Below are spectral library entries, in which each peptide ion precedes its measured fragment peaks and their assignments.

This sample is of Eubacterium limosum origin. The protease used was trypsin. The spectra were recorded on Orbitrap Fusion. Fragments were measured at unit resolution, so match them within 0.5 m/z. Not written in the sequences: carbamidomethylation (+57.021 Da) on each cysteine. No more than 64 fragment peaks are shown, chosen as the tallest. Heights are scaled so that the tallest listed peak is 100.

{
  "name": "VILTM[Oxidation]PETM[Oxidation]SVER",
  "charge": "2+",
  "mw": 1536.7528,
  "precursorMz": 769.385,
  "MZ": [427.3, 443.2, 461.2, 490.1, 510.3, 546.4, 556.3, 574.3, 575.3, 602.6, 604.3, 606.9, 631.2, 643.2, 654.6, 663.3, 668.1, 672.4, 677.6, 690.1, 694.2, 696.7, 698.3, 699.3, 700.0, 703.8, 707.2, 713.1, 715.8, 716.7, 717.9, 721.8, 723.3, 730.4, 733.0, 733.8, 734.8, 736.1, 737.1, 738.1, 741.7, 742.6, 746.7, 747.7, 748.5, 749.4, 750.9, 751.9, 752.7, 754.3, 756.6, 757.5, 760.7, 761.6, 892.0, 904.9, 964.4, 965.4, 1000.3, 1018.4, 1046.8, 1047.9, 1111.4, 1212.5],
  "intensity": [5, 5, 10, 4, 5, 10, 23, 34, 12, 4, 4, 10, 4, 4, 12, 59, 5, 7, 15, 5, 4, 6, 7, 8, 5, 9, 5, 7, 14, 17, 7, 11, 9, 14, 5, 17, 9, 10, 23, 14, 6, 6, 12, 13, 7, 5, 35, 15, 5, 16, 6, 7, 25, 4, 4, 4, 100, 39, 5, 6, 8, 6, 15, 16],
  "ann": ["b4", "", "", "y4", "", "a5", "b5-18", "b5", "b5 isotope", "", "", "y10^2", "", "", "", "y11^2", "", "", "", "", "", "", "", "", "", "", "", "", "", "", "", "", "", "", "", "", "", "", "", "", "", "", "", "", "", "", "", "", "", "", "", "", "parent-18^2", "", "", "", "y8", "y8 isotope", "", "", "", "", "y9", "y10"]
}
How sure: near certain

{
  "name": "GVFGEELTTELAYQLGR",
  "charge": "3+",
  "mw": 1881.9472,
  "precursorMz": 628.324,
  "MZ": [232.1, 292.2, 318.8, 345.1, 354.2, 410.8, 460.3, 461.3, 473.3, 474.3, 490.2, 523.5, 526.0, 532.4, 546.5, 570.4, 574.5, 576.4, 588.9, 590.1, 592.5, 593.4, 594.0, 601.8, 604.2, 607.7, 609.1, 610.4, 611.4, 612.4, 615.5, 616.5, 619.1, 619.7, 636.3, 637.2, 697.6, 706.0, 707.4, 708.4, 732.4, 733.4, 748.4, 761.8, 769.7, 770.5, 790.5, 791.6, 808.3, 812.5, 817.7, 820.4, 826.5, 827.4, 833.3, 855.1, 864.1, 865.0, 1063.4, 1064.5, 1176.5, 1177.6, 1247.6, 1248.6],
  "intensity": [30, 5, 17, 45, 5, 7, 5, 36, 30, 8, 13, 8, 13, 7, 8, 6, 6, 42, 57, 5, 20, 29, 11, 10, 6, 79, 9, 97, 14, 5, 19, 18, 12, 15, 80, 27, 15, 35, 36, 14, 16, 7, 6, 11, 8, 11, 18, 7, 5, 5, 9, 7, 76, 17, 8, 30, 100, 26, 19, 12, 19, 7, 27, 19],
  "ann": ["y2", "", "y5^2", "y3", "y6^2", "y7^2", "", "", "y4", "y4 isotope", "b5", "", "y9^2", "b10^2", "", "", "", "y10^2", "b11^2", "", "", "", "", "", "", "", "", "", "", "", "b12-18^2", "", "", "", "y5", "y5 isotope", "y12^2", "b13^2", "y6", "y6 isotope", "b7", "b7 isotope", "", "y13^2", "b14^2", "", "y14^2", "", "", "", "b15-18^2", "y7", "b15^2", "", "b8", "b16^2 or y15-18^2", "y15^2", "", "b10", "b10 isotope", "b11", "b11 isotope", "b12", "b12 isotope"]
}
How sure: near certain

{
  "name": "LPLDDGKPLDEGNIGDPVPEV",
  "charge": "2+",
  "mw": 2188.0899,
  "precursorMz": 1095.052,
  "MZ": [344.0, 345.2, 540.3, 554.3, 626.3, 739.6, 817.1, 825.7, 876.0, 880.2, 896.8, 915.7, 923.7, 930.0, 942.8, 949.4, 950.5, 980.1, 1016.5, 1017.6, 1020.8, 1036.5, 1037.4, 1043.5, 1044.4, 1046.4, 1047.3, 1048.2, 1054.8, 1057.1, 1060.3, 1062.8, 1064.6, 1071.8, 1072.5, 1073.4, 1076.2, 1077.5, 1078.3, 1107.5, 1125.4, 1136.6, 1175.3, 1204.5, 1211.7, 1304.5, 1333.8, 1448.9, 1450.5, 1451.6, 1477.6, 1478.7, 1512.6, 1635.7, 1636.7, 1649.7, 1650.7, 1651.7, 1750.8, 1830.3, 1845.8, 1846.8, 1847.7, 1848.6],
  "intensity": [45, 12, 16, 21, 11, 15, 10, 22, 10, 12, 12, 12, 48, 20, 14, 12, 11, 23, 39, 13, 14, 23, 16, 11, 15, 29, 26, 11, 13, 16, 16, 11, 44, 20, 23, 12, 12, 32, 27, 10, 26, 12, 46, 10, 12, 12, 15, 10, 22, 22, 31, 14, 12, 29, 14, 90, 74, 32, 11, 10, 100, 99, 39, 13],
  "ann": ["y3", "", "y5", "b5", "", "", "", "", "y17^2", "", "", "", "b18^2", "", "", "b9", "", "", "", "", "", "b20^2 or a10", "", "", "", "b10-18", "", "", "", "", "", "", "b10", "", "", "", "", "", "", "y11-18", "y11", "", "", "", "", "", "", "", "y14", "y14 isotope", "b14", "b14 isotope", "", "y16", "y16 isotope", "b16", "b16 isotope", "", "y17", "", "b18", "b18 isotope", "", ""]
}
How sure: near certain

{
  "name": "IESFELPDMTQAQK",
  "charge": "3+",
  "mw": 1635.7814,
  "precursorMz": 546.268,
  "MZ": [213.1, 243.2, 275.2, 346.1, 353.8, 360.2, 408.6, 409.3, 451.0, 451.8, 455.3, 459.7, 460.3, 466.4, 474.3, 475.4, 477.2, 507.5, 516.4, 519.5, 528.1, 531.7, 532.3, 534.4, 535.1, 537.4, 540.3, 568.4, 572.2, 573.3, 575.3, 576.3, 582.4, 588.2, 589.2, 606.2, 607.3, 646.3, 674.5, 682.0, 689.0, 690.1, 691.2, 698.0, 698.7, 701.3, 702.3, 706.4, 711.0, 719.3, 720.3, 731.5, 735.9, 736.8, 746.0, 772.3, 773.4, 821.3, 822.4, 901.3, 918.4, 919.3, 931.4, 932.4],
  "intensity": [3, 7, 2, 4, 5, 10, 5, 3, 30, 8, 4, 100, 63, 4, 9, 3, 3, 4, 16, 6, 3, 3, 3, 34, 9, 4, 17, 3, 3, 6, 12, 3, 7, 5, 3, 23, 5, 3, 2, 5, 13, 3, 5, 11, 3, 13, 5, 5, 3, 55, 21, 2, 7, 2, 11, 9, 3, 7, 3, 3, 10, 7, 8, 6],
  "ann": ["", "b2", "y2", "", "", "b6^2", "", "", "", "", "", "y8^2", "", "", "y4", "y4 isotope", "b4", "", "y9^2", "", "", "b9^2", "", "", "", "", "parent-18^3", "", "", "", "y5", "y5 isotope", "", "b5-18", "", "b5", "b5 isotope", "", "", "", "y12-18^2", "", "", "y12^2", "", "b6-18", "b6-18 isotope", "y6", "", "b6", "b6 isotope", "", "", "", "b13^2", "", "", "y7", "y7 isotope", "", "y8", "y8 isotope", "b8", "b8 isotope"]
}
How sure: near certain

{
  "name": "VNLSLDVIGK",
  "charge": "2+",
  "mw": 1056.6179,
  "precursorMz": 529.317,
  "MZ": [204.2, 214.1, 215.1, 217.1, 242.2, 245.1, 317.1, 327.1, 374.2, 397.3, 414.2, 416.2, 465.8, 468.1, 476.5, 482.1, 483.3, 486.6, 487.2, 488.0, 491.3, 492.7, 494.2, 495.1, 496.0, 497.8, 498.9, 501.7, 502.7, 503.5, 504.6, 505.4, 507.1, 508.1, 509.0, 509.8, 511.1, 512.1, 513.3, 514.7, 516.9, 518.0, 520.1, 520.9, 522.7, 523.6, 607.8, 614.7, 644.3, 645.4, 661.9, 671.5, 684.3, 701.1, 731.4, 732.4, 757.4, 813.3, 814.4, 815.4, 816.3, 844.4, 845.6, 854.5],
  "intensity": [13, 48, 9, 24, 11, 19, 9, 25, 9, 14, 17, 10, 11, 10, 14, 9, 10, 20, 18, 21, 13, 11, 30, 35, 15, 15, 14, 11, 100, 65, 12, 13, 12, 29, 70, 11, 18, 35, 16, 10, 18, 17, 73, 62, 14, 22, 9, 10, 27, 16, 13, 11, 12, 36, 75, 24, 9, 69, 27, 10, 30, 82, 34, 12],
  "ann": ["y2", "b2", "", "", "", "", "y3", "b3", "", "", "b4", "y4", "", "", "", "", "", "", "", "", "", "", "", "", "", "", "", "", "", "", "", "", "", "", "", "", "", "", "", "", "", "", "parent-18^2", "", "", "", "", "", "y6", "", "", "", "", "", "y7", "y7 isotope", "", "", "", "", "", "y8", "y8 isotope", "b8"]
}
How sure: near certain

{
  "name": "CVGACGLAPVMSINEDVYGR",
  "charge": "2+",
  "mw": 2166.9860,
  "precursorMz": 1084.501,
  "MZ": [395.3, 494.3, 497.4, 609.3, 610.3, 627.5, 628.3, 680.4, 681.4, 690.4, 698.4, 700.3, 701.4, 718.3, 719.3, 738.5, 761.5, 771.5, 772.4, 773.5, 789.4, 790.4, 852.5, 853.4, 891.3, 926.8, 955.3, 965.6, 966.6, 967.6, 985.6, 986.5, 1052.6, 1053.6, 1054.6, 1067.2, 1075.8, 1116.6, 1117.5, 1183.6, 1184.7, 1185.7, 1298.7, 1316.6, 1317.7, 1362.9, 1379.7, 1380.7, 1381.7, 1382.6, 1450.7, 1451.7, 1452.7, 1564.8, 1620.9, 1621.9, 1622.9, 1773.9, 1774.9, 1780.9, 1781.9, 1782.9, 1936.9, 1938.0],
  "intensity": [4, 3, 4, 6, 4, 2, 2, 5, 3, 3, 4, 3, 4, 9, 4, 3, 3, 14, 8, 2, 24, 9, 12, 6, 2, 3, 10, 4, 2, 2, 9, 5, 17, 8, 2, 2, 6, 7, 4, 14, 8, 3, 2, 5, 2, 2, 100, 78, 20, 3, 36, 30, 10, 3, 7, 6, 2, 4, 4, 4, 4, 2, 3, 4],
  "ann": ["y3", "y4", "", "y5", "", "", "", "", "", "", "", "b7-18", "", "b7", "b7 isotope", "y6", "a8", "b8-18", "b8-18 isotope", "", "b8", "b8 isotope", "y7", "y7 isotope", "", "", "y18^2", "y8", "y8 isotope", "b10-18", "b10", "b10 isotope", "y9", "y9 isotope", "", "", "parent-18^2", "b11", "b11 isotope", "y10", "y10 isotope", "", "b13-18", "b13", "b13 isotope", "", "y12", "y12 isotope", "", "", "y13", "y13 isotope", "", "", "y15", "y15 isotope", "", "b17", "b17 isotope", "y16", "y16 isotope", "", "b18", "b18 isotope"]
}
How sure: near certain